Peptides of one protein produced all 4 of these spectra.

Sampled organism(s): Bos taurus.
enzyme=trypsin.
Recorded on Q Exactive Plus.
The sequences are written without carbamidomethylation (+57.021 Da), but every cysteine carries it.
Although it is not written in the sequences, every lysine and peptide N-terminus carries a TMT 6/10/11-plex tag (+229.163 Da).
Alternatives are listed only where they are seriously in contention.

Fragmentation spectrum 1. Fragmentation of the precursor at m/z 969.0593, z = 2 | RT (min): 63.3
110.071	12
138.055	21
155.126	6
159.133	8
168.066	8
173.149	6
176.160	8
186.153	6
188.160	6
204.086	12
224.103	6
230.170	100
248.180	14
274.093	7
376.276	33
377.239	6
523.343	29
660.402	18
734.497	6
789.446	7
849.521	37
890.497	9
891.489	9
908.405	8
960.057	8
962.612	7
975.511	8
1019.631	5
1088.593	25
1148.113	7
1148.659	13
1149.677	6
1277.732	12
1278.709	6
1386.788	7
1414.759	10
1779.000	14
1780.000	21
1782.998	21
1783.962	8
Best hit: FKDLGEEHFK
Probability correct: 0.99
Annotation: [(110.071, "imm H"), (230.170, "whole tag"), (376.276, "y1"), (377.239, "b1"), (523.343, "y2"), (660.402, "y3"), (734.497, "b2"), (789.446, "y4"), (849.521, "b3"), (960.057, "prec-H2O^2+"), (962.612, "b4"), (975.511, "y6"), (1019.631, "b5"), (1088.593, "y7"), (1148.659, "b6"), (1414.759, "b8")]

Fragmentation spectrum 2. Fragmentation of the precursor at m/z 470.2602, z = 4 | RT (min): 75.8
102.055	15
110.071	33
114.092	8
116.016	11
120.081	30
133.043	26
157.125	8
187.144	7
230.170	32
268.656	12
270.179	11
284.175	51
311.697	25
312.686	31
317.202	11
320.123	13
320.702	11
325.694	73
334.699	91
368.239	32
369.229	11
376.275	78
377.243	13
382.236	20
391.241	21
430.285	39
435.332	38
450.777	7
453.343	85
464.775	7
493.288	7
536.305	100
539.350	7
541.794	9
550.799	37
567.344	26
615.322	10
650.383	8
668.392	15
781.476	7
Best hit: SLHTLFGDELCK
Probability correct: 0.99
Annotation: [(102.055, "imm E"), (110.071, "imm H"), (120.081, "imm F"), (133.043, "imm C(cam)"), (230.170, "whole tag"), (268.656, "y2^2+"), (284.175, "b3^2+"), (317.202, "b1"), (320.123, "internal-FGD"), (325.694, "b4-H2O^2+"), (334.699, "b4^2+"), (376.275, "y1"), (382.236, "b5-H2O^2+"), (391.241, "b5^2+"), (430.285, "b2"), (464.775, "b6^2+"), (493.288, "b7^2+"), (536.305, "y2"), (539.350, "a3"), (541.794, "b8-H2O^2+"), (550.799, "b8^2+"), (567.344, "b3"), (615.322, "b9^2+"), (650.383, "b4-H2O"), (668.392, "b4"), (781.476, "b5")]

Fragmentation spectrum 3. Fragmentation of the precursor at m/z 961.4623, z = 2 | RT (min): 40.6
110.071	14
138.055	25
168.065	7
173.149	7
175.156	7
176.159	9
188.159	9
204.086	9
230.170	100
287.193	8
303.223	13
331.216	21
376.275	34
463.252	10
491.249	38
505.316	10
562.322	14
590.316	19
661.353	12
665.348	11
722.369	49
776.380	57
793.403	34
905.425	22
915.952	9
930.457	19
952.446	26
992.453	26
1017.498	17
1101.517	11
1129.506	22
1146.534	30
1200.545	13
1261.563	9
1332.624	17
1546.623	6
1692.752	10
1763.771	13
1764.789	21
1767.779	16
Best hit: TCVADESHAGCEK
Probability correct: 0.99
Annotation: [(110.071, "imm H"), (230.170, "whole tag"), (303.223, "a1"), (331.216, "b1"), (376.275, "y1"), (463.252, "a2"), (491.249, "b2"), (505.316, "y2"), (562.322, "a3"), (590.316, "b3"), (661.353, "b4"), (665.348, "y3"), (722.369, "y4"), (776.380, "b5"), (793.403, "y5"), (905.425, "b6"), (930.457, "y6"), (952.446, "prec-H2O^2+"), (992.453, "b7"), (1017.498, "y7"), (1101.517, "a8"), (1129.506, "b8"), (1146.534, "y8"), (1200.545, "b9"), (1261.563, "y9"), (1546.623, "b12")]

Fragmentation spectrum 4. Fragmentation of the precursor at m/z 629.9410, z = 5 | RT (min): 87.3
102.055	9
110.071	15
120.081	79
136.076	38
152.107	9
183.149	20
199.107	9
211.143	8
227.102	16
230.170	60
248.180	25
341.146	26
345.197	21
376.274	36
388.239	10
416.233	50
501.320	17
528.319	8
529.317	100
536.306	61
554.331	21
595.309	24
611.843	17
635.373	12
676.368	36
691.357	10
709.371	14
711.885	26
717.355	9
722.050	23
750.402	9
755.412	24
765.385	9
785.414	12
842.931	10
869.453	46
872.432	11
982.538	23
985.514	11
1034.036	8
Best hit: DAIPENLPPLTADFAEDKDVCK
Probability correct: 0.99
Annotation: [(102.055, "imm E"), (120.081, "imm F"), (183.149, "internal-IP-CO"), (199.107, "internal-PE-CO"), (211.143, "internal-IP"), (227.102, "internal-PE"), (230.170, "whole tag"), (341.146, "internal-PEN"), (345.197, "b1"), (376.274, "y1"), (388.239, "a2"), (416.233, "b2"), (501.320, "a3"), (529.317, "b3"), (536.306, "y2"), (554.331, "y5^2+"), (595.309, "internal-PPLTAD"), (611.843, "y6^2+"), (635.373, "y3"), (676.368, "y7^2+"), (711.885, "y8^2+"), (717.355, "internal-EDKD"), (722.050, "y15^3+"), (750.402, "y4"), (755.412, "b5"), (785.414, "y9^2+"), (842.931, "y10^2+"), (869.453, "b6"), (982.538, "b7"), (985.514, "y13^2+"), (1034.036, "y14^2+")]

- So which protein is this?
  Albumin (ALB, P02769).

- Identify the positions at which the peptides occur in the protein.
  FKDLGEEHFK (35-44), TCVADESHAGCEK (76-88), SLHTLFGDELCK (89-100), DAIPENLPPLTADFAEDKDVCK (319-340).

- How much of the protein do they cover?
  Together they cover 57 out of 607 residues (9%).